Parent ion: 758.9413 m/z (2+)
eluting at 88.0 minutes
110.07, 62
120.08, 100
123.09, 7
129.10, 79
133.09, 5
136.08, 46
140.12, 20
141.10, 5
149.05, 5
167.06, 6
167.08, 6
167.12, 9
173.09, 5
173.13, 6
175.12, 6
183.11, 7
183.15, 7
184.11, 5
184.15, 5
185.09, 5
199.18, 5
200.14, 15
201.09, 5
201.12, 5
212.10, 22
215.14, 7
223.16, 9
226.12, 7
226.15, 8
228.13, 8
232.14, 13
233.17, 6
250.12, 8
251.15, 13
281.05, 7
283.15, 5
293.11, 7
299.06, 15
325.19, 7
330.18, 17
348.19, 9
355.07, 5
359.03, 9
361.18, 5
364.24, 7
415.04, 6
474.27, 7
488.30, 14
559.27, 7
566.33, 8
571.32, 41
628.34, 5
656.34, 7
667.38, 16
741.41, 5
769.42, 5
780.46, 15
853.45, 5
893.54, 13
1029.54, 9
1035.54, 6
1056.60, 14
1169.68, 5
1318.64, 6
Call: LSFLYLITGNLEK(+6.02)
Assignment confidence: firm
PTMs: a heavy SILAC label on K13
Calculated mass: 1515.8644 Da
Backbone bonds with an ion: 7 of 12
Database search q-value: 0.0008
Organism: Mus musculus
Observed mass: 1515.868 Da
Matched peaks: F immonium at 120.08 | Y immonium at 136.08 | a2 at 173.13 | b2-H2O at 183.11 | b2 at 201.12 | b3-H2O at 330.18 | b3 at 348.19 | y5 at 566.33 | y6 at 667.38 | y7 at 780.46 | y8 at 893.54 | y9 at 1056.60 | y10 at 1169.68

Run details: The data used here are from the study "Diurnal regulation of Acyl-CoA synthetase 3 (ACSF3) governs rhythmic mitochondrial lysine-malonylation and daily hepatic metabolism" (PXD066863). The sample derives from Mus musculus. The study asks how the mitochondrial enzyme ACSF3 drives daily rhythms of protein lysine malonylation and hepatic metabolism. Livers from control shRNA and Acsf3 knockdown mice were collected around the clock, spiked with a common heavy SILAC liver reference, and malonylated peptides were enriched and quantified. Sample details: material: liver; genotype: Acsf3 knockdown (sh-Acsf3); time: 21 hour; extract: anti-malonyl-lysine antibody enrichment; spike-in: heavy SILAC liver reference mix. Digested with trypsin. Peptides were fragmented with HCD and the spectra were recorded on Orbitrap Exploris 480.